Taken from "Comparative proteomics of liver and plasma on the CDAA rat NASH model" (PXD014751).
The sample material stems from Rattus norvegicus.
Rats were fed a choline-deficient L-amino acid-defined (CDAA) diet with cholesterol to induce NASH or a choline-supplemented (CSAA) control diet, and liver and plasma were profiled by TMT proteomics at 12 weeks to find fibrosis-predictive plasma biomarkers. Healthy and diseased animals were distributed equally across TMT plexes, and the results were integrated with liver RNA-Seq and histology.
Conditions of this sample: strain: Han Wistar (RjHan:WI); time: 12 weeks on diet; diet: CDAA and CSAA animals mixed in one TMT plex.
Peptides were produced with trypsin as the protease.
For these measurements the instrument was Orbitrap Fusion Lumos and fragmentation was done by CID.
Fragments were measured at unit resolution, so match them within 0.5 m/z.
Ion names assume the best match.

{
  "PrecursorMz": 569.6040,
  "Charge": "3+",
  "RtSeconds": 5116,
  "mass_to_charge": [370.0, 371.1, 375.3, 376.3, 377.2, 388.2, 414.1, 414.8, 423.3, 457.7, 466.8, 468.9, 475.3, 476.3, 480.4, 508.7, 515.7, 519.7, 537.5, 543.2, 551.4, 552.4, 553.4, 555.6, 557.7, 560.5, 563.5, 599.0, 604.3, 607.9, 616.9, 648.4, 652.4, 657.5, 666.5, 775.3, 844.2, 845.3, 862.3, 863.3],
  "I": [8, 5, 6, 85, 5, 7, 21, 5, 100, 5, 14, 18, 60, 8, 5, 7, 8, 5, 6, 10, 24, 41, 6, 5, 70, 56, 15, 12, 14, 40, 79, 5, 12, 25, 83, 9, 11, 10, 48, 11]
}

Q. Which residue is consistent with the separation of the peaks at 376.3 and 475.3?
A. gap=99.0; residue=valine (V); residue mass=99.1

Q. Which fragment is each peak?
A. 376.3 y1 +K[TMT6plex], 475.3 y2 +V, 604.3 y3 +E, 423.3 y6++ +PGS, 466.8 y7++ +S, 775.3 b6, 388.2 b6++, 862.3 b7 +S, 480.4 b8++ +P, 508.7 b9++ +G, 552.4 b10++ +S, 616.9 b11++ +E, 666.5 b12++ +V, 457.7 y7-H2O++, 844.2 b7-H2O, 543.2 b10-H2O++, 607.9 b11-H2O++, 657.5 b12-H2O++, 563.5 precursor-H2O+++, 377.2 y1 iso1, 476.3 y2 iso1, 863.3 b7 iso1

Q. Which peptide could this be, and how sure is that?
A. ENHSC[Carbamidomethyl]FSPGSEVK[TMT6plex]
Probability: 99%
Could also be: none close